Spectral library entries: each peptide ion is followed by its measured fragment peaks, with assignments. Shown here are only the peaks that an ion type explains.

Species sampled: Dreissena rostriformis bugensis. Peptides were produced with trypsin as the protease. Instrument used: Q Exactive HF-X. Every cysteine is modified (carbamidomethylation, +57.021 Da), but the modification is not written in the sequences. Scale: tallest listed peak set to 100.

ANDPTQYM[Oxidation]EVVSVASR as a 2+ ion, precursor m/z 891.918
171.112/20% = internal VA
175.119/48% = y1
186.087/23% = b2
262.151/40% = y2
301.114/43% = b3
309.155/24% = internal PTQ-H2O
314.132/15% = internal DPT
327.167/28% = internal PTQ
333.187/68% = y3
432.255/22% = y4
519.286/100% = y5
618.354/74% = y6
627.268/14% = b6
633.808/15% = y11-H2O++
717.427/42% = y7
733.349/17% = y13-NH3++
741.866/83% = y13++
846.466/62% = y8
929.503/52% = y9-CH4SO
993.502/72% = y9
1156.562/82% = y10
1284.634/36% = y11
1321.672/17% = y12-CH4SO
1418.729/17% = y13-CH4SO
ID confidence: 0.99

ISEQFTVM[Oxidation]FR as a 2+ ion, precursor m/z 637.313
101.071/38% = immonium Q
102.055/29% = immonium E
104.053/19% = immonium M
120.081/100% = immonium F
173.128/51% = a2
175.119/63% = y1
183.113/26% = b2-H2O
201.123/51% = b2
312.155/17% = b3-H2O
322.186/34% = y2
345.140/21% = internal SEQ
463.732/16% = y7-H2O++
469.221/34% = y3
504.292/24% = y4-CH4SO
568.289/38% = y4
605.341/52% = y5-CH4SO
669.337/73% = y5
752.407/81% = y6-CH4SO
816.404/81% = y6
880.469/52% = y7-CH4SO
944.464/27% = y7
1096.536/48% = y9-CH4SO
1160.532/33% = y9
ID confidence: 0.99

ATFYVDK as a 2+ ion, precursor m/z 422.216
120.081/61% = immonium F
129.102/100% = y1-H2O
130.087/21% = y1-NH3
136.076/42% = immonium Y
145.097/32% = a2
147.113/37% = y1
155.081/6% = b2-H2O
173.093/18% = b2
244.130/6% = y2-H2O
262.140/49% = y2
361.209/30% = y3
378.165/4% = internal YVD
412.187/5% = internal TFY
524.271/33% = y4
671.341/24% = y5
772.384/5% = y6
ID confidence: 0.99

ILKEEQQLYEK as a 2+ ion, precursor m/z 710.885
101.071/4% = immonium Q
102.055/4% = immonium E
129.102/100% = y1-H2O
130.086/10% = y1-NH3
136.076/13% = immonium Y
147.113/25% = y1
199.181/26% = a2
227.175/5% = b2
242.186/12% = internal LK
258.145/15% = y2-H2O
276.156/10% = y2
439.220/13% = y3
484.313/4% = b4
552.303/6% = y4
588.794/4% = y9-H2O++
589.295/7% = y9-NH3++
597.803/27% = y9++
654.349/12% = y10++
663.334/4% = y5-NH3
808.415/8% = y6
937.460/14% = y7
1048.502/7% = y8-H2O
1049.485/5% = y8-NH3
1066.508/30% = y8
1194.601/20% = y9
ID confidence: 0.99

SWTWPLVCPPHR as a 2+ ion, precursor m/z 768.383
159.092/11% = immonium W
175.119/4% = y1
183.149/4% = internal PL-CO
211.144/5% = internal PL
246.126/9% = a2
260.139/6% = internal WT-CO
270.123/4% = internal WT-H2O
274.119/22% = b2
288.135/5% = internal WT
310.212/3% = internal PLV
347.171/1% = a3
357.155/13% = b3-H2O
375.166/14% = b3
409.232/1% = y3
470.242/1% = internal PLVC
488.263/11% = y8++
506.283/18% = y4
543.235/7% = b4-H2O
567.296/1% = internal PLVCP
572.788/3% = y9-NH3++
581.304/2% = y9++
649.285/1% = y5-NH3
666.314/18% = y5
765.380/12% = y6
878.466/8% = y7
958.493/6% = y8-NH3
975.518/100% = y8
1161.599/8% = y9
1262.640/8% = y10
ID confidence: 0.99